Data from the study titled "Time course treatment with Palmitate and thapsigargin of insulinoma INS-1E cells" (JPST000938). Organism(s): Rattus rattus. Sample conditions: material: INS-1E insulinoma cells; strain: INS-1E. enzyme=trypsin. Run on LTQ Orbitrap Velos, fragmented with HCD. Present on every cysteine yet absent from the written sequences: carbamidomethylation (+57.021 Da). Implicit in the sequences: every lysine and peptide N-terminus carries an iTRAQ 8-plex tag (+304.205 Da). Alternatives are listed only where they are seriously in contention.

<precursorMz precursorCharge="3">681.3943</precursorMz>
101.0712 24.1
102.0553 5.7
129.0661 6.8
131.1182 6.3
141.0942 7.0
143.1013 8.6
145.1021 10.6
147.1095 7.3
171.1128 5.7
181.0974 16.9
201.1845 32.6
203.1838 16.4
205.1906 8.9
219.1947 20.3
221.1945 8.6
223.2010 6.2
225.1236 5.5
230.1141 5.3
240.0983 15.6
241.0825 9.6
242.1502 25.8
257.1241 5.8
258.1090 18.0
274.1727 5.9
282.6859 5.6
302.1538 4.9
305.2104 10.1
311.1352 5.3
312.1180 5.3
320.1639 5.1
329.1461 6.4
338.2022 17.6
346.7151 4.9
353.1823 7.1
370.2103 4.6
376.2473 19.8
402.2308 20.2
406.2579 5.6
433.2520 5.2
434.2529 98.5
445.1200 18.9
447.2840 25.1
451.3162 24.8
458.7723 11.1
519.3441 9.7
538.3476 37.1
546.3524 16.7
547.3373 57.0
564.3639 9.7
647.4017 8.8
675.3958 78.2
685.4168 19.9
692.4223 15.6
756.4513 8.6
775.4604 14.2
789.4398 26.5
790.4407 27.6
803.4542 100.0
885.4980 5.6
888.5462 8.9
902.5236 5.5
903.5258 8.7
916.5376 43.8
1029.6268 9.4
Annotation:
  451.3162 y1 +K
  538.3476 y2 +S
  685.4168 y3 +F
  756.4513 y4 +A
  885.4980 y5 +E
  434.2529 b1 +E
  547.3373 b2 +L
  675.3958 b3 +Q
  803.4542 b4 +Q
  916.5376 b5 +L
  1029.6268 b6 +L
  406.2579 a1
  519.3441 a2
  647.4017 a3
  775.4604 a4
  888.5462 a5
  230.1141 internal QE-CO
  240.0983 internal QE-H2O
  242.1502 internal LQ
  257.1241 internal QQ
  258.1090 internal QE
  311.1352 internal QEA-H2O
  329.1461 internal QEA
  370.2103 internal LQQ
  101.0712 imm. Q
  102.0553 imm. E
  305.2104 cleaved tag
Best hit: ELQQLLQEAFSK
Estimated probability: 99%
Intensity explained: 60% | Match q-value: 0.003 | Observed mass: 2041.161 Da | Order taken from the database: none